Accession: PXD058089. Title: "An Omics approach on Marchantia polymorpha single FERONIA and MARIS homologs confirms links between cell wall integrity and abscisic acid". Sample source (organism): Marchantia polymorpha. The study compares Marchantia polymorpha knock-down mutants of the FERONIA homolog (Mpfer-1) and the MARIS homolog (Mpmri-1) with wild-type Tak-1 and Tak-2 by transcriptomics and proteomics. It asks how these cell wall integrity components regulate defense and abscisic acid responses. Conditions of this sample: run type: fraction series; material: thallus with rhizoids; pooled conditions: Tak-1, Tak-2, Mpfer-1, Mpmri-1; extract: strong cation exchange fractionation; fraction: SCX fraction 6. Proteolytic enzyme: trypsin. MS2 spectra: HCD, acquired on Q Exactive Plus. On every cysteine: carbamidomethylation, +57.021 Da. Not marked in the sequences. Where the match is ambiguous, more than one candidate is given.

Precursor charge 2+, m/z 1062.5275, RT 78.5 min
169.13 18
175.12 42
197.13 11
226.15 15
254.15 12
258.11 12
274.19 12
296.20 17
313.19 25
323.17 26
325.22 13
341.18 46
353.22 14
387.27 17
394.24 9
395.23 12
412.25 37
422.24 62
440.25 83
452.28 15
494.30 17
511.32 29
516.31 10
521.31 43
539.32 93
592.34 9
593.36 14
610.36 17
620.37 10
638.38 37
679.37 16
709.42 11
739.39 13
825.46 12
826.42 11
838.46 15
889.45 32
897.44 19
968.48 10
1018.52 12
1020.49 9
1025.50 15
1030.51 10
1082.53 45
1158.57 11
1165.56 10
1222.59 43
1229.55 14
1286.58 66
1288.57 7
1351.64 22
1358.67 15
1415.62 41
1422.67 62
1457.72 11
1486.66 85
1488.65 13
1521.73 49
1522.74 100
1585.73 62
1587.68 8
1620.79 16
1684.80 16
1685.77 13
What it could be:
#1 VSGPVVVAEGM(ox)GGAAM(ox)YELVR [98%]
Formula: C91H150N24O30S2
Monoisotopic mass: 2123.0391 Da
Mass error: +0.6 ppm
Bond coverage: 17 of 20
Stretches of unproven order: V1-P4
Annotated peaks:
169.13 18 internal PV-CO
175.12 42 y1+
197.13 11 internal PV
226.15 15 n/a
254.15 12 internal GPV
258.11 12 internal AEG
274.19 12 y2+
296.20 17 internal PVV
313.19 25 a4+
323.17 26 b4-H2O+
325.22 13 n/a
341.18 46 b4+
353.22 14 internal GPVV
387.27 17 y3+
394.24 9 n/a
395.23 12 n/a
412.25 37 a5+
422.24 62 b5-H2O+
440.25 83 b5+
452.28 15 n/a
494.30 17 n/a
511.32 29 a6+
516.31 10 y4+
521.31 43 b6-H2O+
539.32 93 b6+
592.34 9 n/a
593.36 14 n/a
610.36 17 n/a
620.37 10 b7-H2O+
638.38 37 b7+
679.37 16 y5+
709.42 11 b8+
739.39 13 n/a
825.46 12 n/a
826.42 11 y6+
838.46 15 b9+
889.45 32 n/a
897.44 19 y7+
968.48 10 y8+
1018.52 12 n/a
1020.49 9 n/a
1025.50 15 y9+
1030.51 10 n/a
1082.53 45 y10+
1158.57 11 n/a
1165.56 10 y11-CH4SO+
1222.59 43 y12-CH4SO+
1229.55 14 y11+
1286.58 66 y12+
1288.57 7 n/a
1351.64 22 n/a
1358.67 15 n/a
1415.62 41 y13+
1422.67 62 y14-CH4SO+
1457.72 11 n/a
1486.66 85 y14+
1488.65 13 n/a
1521.73 49 y15-CH4SO+
1522.74 100 n/a
1585.73 62 y15+
1587.68 8 n/a
1620.79 16 y16-CH4SO+
1684.80 16 y16+
1685.77 13 n/a